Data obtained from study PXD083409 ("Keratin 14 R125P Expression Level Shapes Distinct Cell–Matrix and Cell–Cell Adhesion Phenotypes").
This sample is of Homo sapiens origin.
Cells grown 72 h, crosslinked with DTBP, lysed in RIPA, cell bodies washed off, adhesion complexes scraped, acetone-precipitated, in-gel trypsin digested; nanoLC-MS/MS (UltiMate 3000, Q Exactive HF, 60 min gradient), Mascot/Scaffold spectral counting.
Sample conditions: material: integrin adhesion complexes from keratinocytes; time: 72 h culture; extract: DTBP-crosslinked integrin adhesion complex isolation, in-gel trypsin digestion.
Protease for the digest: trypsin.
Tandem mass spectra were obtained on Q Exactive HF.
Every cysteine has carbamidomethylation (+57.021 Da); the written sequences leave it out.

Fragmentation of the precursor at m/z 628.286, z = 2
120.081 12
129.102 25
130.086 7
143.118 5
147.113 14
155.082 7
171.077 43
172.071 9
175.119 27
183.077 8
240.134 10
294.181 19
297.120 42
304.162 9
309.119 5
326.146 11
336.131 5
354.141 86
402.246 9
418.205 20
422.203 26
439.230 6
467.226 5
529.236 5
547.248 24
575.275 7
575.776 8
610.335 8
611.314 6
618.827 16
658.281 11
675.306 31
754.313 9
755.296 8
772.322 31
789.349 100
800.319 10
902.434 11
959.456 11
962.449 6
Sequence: [-17.0265]-QANGLNQENER
How sure: 99%
Chemical formula: C49H78N18O21; Cleavages seen: 9 of 10; Protein's organism: Homo sapiens; Neutral mass: 1254.557 Da
Peak identities:
120.081 12 none
129.102 25 none
130.086 7 none
143.118 5 none
147.113 14 none
155.082 7 a2
171.077 43 none
172.071 9 int(NG)
175.119 27 y1
183.077 8 b2
240.134 10 none
294.181 19 none
297.120 42 b3
304.162 9 y2
309.119 5 none
326.146 11 a4
336.131 5 b4-H2O
354.141 86 b4
402.246 9 none
418.205 20 y3
422.203 26 none
439.230 6 a5
467.226 5 b5
529.236 5 y4-H2O
547.248 24 y4
575.275 7 none
575.776 8 none
610.335 8 none
611.314 6 none
618.827 16 none
658.281 11 y5-NH3
675.306 31 y5
754.313 9 none
755.296 8 none
772.322 31 y6-NH3
789.349 100 y6
800.319 10 none
902.434 11 y7
959.456 11 y8
962.449 6 none